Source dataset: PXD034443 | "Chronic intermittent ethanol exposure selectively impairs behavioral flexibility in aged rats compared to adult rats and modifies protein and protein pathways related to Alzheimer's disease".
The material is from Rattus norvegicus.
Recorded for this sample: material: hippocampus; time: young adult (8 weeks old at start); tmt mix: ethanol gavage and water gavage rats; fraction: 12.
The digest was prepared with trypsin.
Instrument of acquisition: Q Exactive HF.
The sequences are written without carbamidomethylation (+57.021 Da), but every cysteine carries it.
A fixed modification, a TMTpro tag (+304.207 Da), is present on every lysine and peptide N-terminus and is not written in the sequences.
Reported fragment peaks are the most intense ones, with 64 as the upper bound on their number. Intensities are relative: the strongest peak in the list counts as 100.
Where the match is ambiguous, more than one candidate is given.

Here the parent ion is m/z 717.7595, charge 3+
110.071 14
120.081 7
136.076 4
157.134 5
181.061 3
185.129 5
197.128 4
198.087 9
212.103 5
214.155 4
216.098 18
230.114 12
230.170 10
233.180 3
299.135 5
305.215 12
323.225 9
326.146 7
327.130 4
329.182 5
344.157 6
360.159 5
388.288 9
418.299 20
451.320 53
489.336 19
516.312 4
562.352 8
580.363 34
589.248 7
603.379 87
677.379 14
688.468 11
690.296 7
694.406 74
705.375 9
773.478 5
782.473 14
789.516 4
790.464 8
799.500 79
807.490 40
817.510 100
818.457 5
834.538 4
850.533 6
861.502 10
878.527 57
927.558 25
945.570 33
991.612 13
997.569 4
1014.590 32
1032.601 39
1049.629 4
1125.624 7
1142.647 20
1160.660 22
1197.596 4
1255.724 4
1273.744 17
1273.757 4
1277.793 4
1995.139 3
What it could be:
1) LANLTQSQIALNEK	99%
Modifications: only the fixed ones; Chemical formula: C82[13C]14H165N21[15N]4O29; Calculated monoisotopic mass: 2150.2556 Da; Share of listed intensity explained: 83%; Backbone bonds with an ion: 12 of 13; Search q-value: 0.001; Protein match: Eukaryotic translation initiation factor 3 subunit F (Eif3f, D4AC36); Protein positions: 344-357; Measured neutral mass: 2150.257 Da; Termini: one end was not made by the enzyme
Annotation: 451.320 y1 +K, 580.363 y2 +E, 694.406 y3 +N, 807.490 y4 +L, 878.527 y5 +A, 991.612 y6 +I, 418.299 b1 +L, 489.336 b2 +A, 603.379 b3 +N, 817.510 b5 +LT, 945.570 b6 +Q, 1032.601 b7 +S, 1160.660 b8 +Q, 1273.744 b9 +I, 562.352 y2-H2O, 677.379 y3-NH3, 790.464 y4-NH3, 861.502 y5-NH3, 799.500 b5-H2O, 927.558 b6-H2O, 1014.590 b7-H2O, 1142.647 b8-H2O, 1255.724 b9-H2O, 789.516 a5, 157.134 int(IA-CO), 185.129 int(IA), 198.087 int(QS-H2O), 212.103 int(TQ-H2O), 216.098 int(QS), 230.114 int(TQ), 326.146 int(QSQ-H2O), 329.182 int(NLT), 344.157 int(QSQ), 305.215 tag ion